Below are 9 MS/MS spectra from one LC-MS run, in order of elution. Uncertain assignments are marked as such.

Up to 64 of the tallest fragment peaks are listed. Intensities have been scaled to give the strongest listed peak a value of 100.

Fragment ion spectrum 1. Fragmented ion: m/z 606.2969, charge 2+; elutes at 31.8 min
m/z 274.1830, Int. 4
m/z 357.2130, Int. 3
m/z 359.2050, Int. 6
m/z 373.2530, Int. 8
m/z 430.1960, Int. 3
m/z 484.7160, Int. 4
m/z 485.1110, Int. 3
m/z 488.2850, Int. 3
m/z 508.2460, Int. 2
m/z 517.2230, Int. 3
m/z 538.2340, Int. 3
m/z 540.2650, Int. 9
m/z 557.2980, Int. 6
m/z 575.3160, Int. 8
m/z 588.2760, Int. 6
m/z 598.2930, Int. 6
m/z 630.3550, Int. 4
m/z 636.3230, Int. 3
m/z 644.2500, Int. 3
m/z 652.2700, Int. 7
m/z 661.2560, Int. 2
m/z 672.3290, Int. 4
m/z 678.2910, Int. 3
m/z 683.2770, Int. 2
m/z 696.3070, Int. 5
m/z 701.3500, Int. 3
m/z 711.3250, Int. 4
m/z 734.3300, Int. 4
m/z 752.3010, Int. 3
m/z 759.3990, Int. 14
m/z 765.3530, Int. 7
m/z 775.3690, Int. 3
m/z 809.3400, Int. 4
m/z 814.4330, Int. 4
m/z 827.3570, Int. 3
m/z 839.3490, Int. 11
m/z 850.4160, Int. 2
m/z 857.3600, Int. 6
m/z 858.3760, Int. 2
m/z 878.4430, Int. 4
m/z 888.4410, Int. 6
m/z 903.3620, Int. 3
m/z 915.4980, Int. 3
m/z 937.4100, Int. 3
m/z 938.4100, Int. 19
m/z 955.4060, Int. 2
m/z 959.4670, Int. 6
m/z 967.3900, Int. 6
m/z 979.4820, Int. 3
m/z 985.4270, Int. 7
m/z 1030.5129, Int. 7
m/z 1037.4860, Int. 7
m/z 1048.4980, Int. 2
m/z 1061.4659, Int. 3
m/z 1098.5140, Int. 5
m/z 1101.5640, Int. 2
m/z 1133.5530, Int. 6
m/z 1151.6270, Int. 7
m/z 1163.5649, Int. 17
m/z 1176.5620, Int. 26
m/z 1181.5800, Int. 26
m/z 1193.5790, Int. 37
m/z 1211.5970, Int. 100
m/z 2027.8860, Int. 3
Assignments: nothing assigned
Call: unknown

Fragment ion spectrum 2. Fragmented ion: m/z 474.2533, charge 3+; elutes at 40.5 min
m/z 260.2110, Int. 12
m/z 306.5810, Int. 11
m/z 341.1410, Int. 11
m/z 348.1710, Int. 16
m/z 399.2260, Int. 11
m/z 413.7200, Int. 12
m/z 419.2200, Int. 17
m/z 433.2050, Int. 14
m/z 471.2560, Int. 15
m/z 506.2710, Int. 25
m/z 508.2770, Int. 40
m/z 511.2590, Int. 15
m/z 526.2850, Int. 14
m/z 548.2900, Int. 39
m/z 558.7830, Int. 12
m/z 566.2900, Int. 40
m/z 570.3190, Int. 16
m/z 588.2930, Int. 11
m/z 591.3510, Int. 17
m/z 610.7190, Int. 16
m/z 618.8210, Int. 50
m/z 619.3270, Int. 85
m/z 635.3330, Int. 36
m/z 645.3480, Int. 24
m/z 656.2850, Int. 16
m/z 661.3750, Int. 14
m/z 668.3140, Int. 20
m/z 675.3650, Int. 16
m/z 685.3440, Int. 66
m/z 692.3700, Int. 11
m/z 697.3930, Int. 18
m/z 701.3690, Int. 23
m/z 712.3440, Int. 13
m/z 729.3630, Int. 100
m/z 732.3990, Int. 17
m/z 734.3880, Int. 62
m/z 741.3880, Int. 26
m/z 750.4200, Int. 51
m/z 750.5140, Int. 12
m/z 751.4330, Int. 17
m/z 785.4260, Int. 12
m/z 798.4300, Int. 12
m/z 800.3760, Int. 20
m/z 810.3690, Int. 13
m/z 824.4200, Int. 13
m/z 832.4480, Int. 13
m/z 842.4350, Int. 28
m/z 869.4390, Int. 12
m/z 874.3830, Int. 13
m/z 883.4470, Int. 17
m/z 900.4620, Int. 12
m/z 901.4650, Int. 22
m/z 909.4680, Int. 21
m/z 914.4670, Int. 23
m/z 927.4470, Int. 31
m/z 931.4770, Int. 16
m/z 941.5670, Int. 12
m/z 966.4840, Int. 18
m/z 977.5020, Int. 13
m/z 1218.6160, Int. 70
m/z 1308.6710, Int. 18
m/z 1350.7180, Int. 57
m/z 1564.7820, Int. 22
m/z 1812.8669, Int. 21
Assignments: 508.2770 [y4], 869.4390 [y7 +PTY], 966.4840 [y8 +P], 618.8210 [y10^2 +NR], 675.3650 [y11^2 +L], 750.4200 [b7], 1218.6160 [y10-H2O]
Call: ALNRPPTYPTKY, 0.99
Modifications: none
Formula: C66H101N17O18
Mass error: -9.1 ppm

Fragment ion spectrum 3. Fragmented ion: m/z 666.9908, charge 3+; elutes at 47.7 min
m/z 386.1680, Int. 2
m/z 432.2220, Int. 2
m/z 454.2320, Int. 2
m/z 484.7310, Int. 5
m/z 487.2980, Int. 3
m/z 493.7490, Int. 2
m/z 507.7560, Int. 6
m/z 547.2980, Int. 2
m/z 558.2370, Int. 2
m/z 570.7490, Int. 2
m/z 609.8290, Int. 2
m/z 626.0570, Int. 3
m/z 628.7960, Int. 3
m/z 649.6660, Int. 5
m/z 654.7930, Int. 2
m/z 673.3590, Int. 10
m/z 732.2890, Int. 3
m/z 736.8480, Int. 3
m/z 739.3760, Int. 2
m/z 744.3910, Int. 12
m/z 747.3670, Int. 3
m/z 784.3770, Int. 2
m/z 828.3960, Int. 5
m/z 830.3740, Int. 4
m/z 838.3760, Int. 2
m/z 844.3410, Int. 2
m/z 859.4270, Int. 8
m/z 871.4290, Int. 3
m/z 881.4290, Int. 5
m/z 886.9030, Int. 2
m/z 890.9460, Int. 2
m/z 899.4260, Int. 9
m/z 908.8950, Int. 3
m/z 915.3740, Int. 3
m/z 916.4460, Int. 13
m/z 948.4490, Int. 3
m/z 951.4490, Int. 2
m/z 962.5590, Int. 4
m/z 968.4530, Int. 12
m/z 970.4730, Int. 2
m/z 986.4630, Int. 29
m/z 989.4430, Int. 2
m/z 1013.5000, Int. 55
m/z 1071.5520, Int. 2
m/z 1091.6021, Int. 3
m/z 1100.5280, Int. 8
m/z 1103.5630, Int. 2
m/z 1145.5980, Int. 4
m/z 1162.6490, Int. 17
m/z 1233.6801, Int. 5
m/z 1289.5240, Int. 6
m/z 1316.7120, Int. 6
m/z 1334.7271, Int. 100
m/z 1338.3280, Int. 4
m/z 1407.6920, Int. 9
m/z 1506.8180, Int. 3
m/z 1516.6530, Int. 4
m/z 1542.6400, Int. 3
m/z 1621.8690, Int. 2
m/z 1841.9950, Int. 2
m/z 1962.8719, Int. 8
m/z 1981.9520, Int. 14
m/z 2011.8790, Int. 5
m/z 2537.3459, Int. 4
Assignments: 487.2980 [y4], 673.3590 [y6 +GE], 744.3910 [y7 +A], 859.4270 [y8 +D], 916.4460 [y9 +G], 1013.5000 [y10 +P], 1100.5280 [y11 +S], 828.3960 [b7], 899.4260 [b8 +A], 986.4630 [b9 +S], 881.4290 [b8-H2O], 968.4530 [b9-H2O], 484.7310 [b9-H2O^2], 654.7930 [b13-H2O^2], 386.1680 [int. AGEQ]
Call: GW[+15.9949]LRDPSASPGDAGEQAIR, 0.25; alternatively GWLRDP[+15.9949]SASPGDAGEQAIR, 0.10

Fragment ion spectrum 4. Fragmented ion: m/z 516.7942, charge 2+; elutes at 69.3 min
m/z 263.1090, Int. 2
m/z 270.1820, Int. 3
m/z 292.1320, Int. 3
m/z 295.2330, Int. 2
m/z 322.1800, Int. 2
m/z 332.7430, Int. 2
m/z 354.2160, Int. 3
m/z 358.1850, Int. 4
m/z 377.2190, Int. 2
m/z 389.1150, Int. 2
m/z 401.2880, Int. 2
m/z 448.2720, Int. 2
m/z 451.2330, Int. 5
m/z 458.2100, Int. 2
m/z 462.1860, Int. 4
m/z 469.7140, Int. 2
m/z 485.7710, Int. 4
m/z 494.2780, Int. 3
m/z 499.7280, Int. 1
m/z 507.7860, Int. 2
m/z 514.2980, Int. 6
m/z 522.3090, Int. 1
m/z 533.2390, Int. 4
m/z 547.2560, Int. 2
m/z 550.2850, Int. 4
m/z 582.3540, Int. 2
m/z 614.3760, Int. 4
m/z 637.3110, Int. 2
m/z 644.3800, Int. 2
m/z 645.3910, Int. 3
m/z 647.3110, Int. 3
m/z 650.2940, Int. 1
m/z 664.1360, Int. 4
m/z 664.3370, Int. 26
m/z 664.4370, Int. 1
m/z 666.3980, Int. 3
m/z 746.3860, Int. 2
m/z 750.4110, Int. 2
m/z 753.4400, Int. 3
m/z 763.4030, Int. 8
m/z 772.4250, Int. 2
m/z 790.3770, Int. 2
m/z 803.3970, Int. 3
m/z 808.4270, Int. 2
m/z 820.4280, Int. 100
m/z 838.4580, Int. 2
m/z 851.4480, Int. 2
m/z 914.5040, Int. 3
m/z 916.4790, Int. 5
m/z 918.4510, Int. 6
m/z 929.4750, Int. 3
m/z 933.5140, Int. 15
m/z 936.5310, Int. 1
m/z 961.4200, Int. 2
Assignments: 451.2330 [y3 +M[+31.9898]LR], 664.3370 [y5 +NV], 763.4030 [y6 +V], 820.4280 [y7 +G], 933.5140 [y8 +L], 270.1820 [b3 +VLG], 582.3540 [b6 +VNV], 647.3110 [y5-NH3], 746.3860 [y6-NH3], 803.3970 [y7-NH3], 916.4790 [y8-NH3], 507.7860 [precursor-H2O^2]
Call: VLGVNVM[+31.9898]LR, 0.85
Modifications: dioxidation on M7
Formula: C44H81N13O13S
Mass error: -5.7 ppm

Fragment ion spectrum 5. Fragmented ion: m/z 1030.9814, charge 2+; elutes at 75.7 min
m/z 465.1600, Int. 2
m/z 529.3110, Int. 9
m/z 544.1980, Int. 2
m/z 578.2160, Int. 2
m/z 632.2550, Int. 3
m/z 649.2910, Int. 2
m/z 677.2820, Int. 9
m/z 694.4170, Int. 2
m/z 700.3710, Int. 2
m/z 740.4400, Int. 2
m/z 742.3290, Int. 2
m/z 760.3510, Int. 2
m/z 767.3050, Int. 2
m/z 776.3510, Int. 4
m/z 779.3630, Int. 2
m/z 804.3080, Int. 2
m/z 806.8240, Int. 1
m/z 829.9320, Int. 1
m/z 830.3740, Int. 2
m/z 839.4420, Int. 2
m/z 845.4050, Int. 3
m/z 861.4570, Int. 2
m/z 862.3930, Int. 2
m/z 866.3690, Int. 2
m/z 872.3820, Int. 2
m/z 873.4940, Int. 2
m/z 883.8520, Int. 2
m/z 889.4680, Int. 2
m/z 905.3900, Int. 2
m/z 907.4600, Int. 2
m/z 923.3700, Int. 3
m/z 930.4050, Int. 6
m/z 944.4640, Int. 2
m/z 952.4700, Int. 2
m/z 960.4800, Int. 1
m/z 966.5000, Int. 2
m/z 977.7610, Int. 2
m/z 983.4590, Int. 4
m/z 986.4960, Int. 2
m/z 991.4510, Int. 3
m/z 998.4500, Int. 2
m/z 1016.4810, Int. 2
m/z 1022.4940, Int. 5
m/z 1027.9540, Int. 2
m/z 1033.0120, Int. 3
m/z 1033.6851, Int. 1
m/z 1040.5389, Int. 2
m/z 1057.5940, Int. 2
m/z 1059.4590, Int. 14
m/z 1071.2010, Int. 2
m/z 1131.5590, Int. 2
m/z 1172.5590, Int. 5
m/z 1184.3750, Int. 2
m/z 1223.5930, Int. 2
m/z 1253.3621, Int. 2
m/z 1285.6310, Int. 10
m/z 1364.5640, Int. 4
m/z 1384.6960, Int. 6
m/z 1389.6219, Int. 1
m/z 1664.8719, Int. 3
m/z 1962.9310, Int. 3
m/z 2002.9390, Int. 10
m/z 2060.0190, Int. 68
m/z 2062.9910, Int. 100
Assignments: 529.3110 [y5], 700.3710 [y7 +GN], 1059.4590 [y10 +EDN[+0.9840]], 1172.5590 [y11 +I], 1285.6310 [y12 +L], 1384.6960 [y13 +V], 578.2160 [b5], 677.2820 [b6 +V], 776.3510 [b7 +V], 1131.5590 [b10 +LIE], 649.2910 [a6]
Call: FDSNNVVLIEDN[+0.9840]GNPVGTR, 0.85
Modifications: deamidation on N12
Formula: C87H137N25O33
Mass error: -15.9 ppm

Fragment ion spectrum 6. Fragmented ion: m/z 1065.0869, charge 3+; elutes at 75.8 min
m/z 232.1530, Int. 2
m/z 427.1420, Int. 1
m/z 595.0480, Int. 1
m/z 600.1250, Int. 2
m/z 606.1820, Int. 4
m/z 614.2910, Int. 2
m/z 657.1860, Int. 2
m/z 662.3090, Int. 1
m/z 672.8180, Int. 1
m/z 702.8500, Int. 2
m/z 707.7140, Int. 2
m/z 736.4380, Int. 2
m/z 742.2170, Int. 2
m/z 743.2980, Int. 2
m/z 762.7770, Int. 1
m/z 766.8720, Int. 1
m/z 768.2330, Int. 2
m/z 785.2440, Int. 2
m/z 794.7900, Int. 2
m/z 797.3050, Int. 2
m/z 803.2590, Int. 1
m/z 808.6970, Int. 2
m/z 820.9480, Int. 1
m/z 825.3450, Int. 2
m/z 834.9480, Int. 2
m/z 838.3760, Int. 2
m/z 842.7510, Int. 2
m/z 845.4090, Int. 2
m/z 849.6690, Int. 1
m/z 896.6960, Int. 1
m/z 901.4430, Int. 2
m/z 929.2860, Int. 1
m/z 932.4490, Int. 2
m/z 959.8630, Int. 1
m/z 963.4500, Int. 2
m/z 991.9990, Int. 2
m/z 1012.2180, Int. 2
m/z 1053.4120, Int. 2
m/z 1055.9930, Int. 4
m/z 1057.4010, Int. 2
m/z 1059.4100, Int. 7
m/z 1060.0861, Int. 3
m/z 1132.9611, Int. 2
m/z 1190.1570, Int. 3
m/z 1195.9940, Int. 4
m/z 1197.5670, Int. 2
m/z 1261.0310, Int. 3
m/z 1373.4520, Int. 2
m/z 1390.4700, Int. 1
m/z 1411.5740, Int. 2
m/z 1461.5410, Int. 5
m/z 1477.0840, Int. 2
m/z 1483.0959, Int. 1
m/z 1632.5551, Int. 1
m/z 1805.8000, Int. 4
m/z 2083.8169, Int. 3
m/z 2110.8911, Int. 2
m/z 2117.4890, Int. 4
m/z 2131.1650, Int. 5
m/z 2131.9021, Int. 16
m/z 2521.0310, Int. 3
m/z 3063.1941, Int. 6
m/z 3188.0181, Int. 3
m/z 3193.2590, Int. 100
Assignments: nothing assigned
Call: none found

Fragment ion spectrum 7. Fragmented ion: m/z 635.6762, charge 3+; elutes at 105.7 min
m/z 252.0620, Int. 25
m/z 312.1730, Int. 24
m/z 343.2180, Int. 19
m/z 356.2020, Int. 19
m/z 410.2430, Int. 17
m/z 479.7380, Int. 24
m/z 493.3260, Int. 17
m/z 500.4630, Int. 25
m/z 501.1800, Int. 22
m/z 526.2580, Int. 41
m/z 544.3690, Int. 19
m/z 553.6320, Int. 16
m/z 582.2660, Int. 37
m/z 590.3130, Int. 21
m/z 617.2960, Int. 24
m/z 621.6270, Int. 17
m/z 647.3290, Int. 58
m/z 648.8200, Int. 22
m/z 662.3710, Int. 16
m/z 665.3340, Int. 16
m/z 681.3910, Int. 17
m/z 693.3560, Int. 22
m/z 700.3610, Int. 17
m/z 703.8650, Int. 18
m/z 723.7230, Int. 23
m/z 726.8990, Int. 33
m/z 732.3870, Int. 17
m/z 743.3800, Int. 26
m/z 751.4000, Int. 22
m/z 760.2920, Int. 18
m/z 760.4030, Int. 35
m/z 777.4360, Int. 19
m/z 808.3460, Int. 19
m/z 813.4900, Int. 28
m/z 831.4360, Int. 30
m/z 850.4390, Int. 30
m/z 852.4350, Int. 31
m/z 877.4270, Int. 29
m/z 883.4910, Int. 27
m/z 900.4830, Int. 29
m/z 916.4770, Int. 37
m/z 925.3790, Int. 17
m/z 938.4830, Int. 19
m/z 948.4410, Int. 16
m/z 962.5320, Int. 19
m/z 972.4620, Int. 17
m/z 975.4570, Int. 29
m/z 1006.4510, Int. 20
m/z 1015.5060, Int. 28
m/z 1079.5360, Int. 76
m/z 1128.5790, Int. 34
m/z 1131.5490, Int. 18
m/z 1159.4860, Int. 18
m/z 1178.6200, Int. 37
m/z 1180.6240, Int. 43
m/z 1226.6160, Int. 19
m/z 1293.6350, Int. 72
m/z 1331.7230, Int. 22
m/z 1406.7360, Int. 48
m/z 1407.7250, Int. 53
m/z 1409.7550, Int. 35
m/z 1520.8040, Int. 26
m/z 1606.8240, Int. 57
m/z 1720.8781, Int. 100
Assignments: 703.8650 [y13^2], 760.4030 [y14^2 +L], 1606.8240 [y15 +S], 813.4900 [b8], 1178.6200 [b11 +AIT[+79.9663]], 1293.6350 [b12 +D], 647.3290 [b12^2], 1180.6240 [y12-H3PO4], 751.4000 [y14-H2O^2]
Call: GIKSLKGEAIT[+79.9663]DGPGILR, 0.45

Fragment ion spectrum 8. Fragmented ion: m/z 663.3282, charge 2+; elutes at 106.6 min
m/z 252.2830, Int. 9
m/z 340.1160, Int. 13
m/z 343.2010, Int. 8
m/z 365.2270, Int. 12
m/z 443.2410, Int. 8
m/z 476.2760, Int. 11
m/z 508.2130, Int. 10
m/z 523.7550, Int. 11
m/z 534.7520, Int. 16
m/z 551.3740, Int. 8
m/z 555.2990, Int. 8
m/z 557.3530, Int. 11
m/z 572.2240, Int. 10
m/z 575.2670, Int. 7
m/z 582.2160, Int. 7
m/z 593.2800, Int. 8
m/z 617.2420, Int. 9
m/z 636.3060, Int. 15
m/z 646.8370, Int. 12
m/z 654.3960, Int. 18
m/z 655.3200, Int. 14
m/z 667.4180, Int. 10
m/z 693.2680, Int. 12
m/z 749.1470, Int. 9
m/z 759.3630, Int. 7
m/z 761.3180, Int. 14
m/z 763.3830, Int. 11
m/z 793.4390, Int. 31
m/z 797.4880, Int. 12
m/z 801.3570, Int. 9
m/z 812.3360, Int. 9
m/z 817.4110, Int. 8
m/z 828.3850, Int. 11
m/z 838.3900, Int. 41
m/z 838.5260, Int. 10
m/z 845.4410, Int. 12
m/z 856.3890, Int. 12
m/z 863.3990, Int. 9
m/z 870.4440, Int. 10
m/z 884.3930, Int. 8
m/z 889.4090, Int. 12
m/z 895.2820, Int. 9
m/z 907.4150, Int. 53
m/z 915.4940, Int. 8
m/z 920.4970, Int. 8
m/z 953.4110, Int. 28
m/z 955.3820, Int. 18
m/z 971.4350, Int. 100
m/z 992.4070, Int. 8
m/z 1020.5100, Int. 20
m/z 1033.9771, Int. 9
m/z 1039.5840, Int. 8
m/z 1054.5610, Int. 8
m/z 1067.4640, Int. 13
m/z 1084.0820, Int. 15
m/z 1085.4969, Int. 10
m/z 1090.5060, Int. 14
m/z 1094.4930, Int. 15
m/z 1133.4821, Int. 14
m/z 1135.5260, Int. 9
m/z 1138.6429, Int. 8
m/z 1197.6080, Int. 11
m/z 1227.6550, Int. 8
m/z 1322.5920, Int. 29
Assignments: 856.3890 [y6], 971.4350 [y7 +D], 1197.6080 [y9 +LI], 953.4110 [y7-H2O]
Call: AGLIDWNM[+31.9898]FVK, 0.15; alternatively AGLIDW[+31.9898]NMFVK, 0.15

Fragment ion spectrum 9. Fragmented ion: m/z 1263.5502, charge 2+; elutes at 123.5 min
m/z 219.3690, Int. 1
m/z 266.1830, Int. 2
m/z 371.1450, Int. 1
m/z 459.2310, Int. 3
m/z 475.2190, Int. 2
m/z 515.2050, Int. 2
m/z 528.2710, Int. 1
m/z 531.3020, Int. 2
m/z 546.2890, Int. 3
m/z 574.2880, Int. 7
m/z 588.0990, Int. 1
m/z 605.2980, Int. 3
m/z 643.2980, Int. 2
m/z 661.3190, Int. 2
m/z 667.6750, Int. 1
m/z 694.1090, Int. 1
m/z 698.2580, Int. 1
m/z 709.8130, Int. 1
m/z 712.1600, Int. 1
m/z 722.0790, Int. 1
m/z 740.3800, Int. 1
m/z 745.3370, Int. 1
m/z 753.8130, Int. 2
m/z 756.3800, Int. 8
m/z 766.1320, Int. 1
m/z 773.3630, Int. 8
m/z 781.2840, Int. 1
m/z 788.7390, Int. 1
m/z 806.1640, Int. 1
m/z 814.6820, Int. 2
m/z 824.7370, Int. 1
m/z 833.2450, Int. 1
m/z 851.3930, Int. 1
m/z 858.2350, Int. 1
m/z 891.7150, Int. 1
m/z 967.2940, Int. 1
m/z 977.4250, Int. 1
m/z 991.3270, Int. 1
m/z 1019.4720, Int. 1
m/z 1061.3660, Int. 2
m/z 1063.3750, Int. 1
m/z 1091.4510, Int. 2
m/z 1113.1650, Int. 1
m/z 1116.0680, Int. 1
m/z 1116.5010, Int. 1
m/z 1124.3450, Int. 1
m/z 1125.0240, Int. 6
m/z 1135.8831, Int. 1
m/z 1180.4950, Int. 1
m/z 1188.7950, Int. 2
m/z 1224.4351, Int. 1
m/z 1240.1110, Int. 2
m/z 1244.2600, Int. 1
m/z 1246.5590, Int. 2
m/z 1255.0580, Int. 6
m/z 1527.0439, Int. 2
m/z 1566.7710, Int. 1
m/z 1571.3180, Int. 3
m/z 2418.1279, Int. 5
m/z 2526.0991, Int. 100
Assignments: nothing assigned
Call: unassigned

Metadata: Sampled organism(s): Homo sapiens. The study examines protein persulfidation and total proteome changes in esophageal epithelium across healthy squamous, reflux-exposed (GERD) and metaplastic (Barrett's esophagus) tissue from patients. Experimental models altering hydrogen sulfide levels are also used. Recorded for this sample: material: esophageal biopsy. The protease used was trypsin. The peptides were measured on timsTOF Pro 2.